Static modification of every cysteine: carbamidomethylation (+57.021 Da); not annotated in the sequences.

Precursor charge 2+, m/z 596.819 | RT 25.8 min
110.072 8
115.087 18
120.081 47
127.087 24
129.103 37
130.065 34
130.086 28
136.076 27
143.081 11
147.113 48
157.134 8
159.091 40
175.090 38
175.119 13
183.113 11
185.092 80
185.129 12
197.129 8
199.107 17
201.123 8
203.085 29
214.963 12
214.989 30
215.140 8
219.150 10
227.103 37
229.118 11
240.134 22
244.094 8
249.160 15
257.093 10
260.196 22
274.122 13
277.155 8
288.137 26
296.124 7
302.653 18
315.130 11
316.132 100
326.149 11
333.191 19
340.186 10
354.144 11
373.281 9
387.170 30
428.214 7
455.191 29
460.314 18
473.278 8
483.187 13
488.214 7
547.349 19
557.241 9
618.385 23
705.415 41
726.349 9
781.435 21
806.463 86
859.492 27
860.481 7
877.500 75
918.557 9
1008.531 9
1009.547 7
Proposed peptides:
* (+42.01)-AAMATSASSLLK, 0.99
Mods: acetylation on the N-terminus
Theoretical neutral mass: 1191.6169 Da
Residues whose order the peaks leave open: A1-A2
What each peak is:
  147.113 y_1
  260.196 y_2
  373.281 y_3
  460.314 y_4
  547.349 y_5
  618.385 y_6
  705.415 y_7
  806.463 y_8
  877.500 y_9
  1008.531 y_10
  185.092 b_2
  316.132 b_3
  387.170 b_4
  488.214 b_5
  129.103 y_1-H2O
  130.086 y_1-NH3
  859.492 y_9-H2O
  860.481 y_9-NH3
  557.241 b_6-H2O
  288.137 a_3
  175.090 int. AM-CO
  183.113 int. SL-H2O
  201.123 int. SL
  203.085 int. AM
  274.122 int. AMA

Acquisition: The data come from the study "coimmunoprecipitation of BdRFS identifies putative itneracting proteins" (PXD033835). Biological source: Brachypodium distachyon. The sample: material: leaf; health: healthy; extract: co-immunoprecipitation eluate, in-gel trypsin digest. The digesting enzyme was trypsin. Acquired on Q Exactive HF with HCD.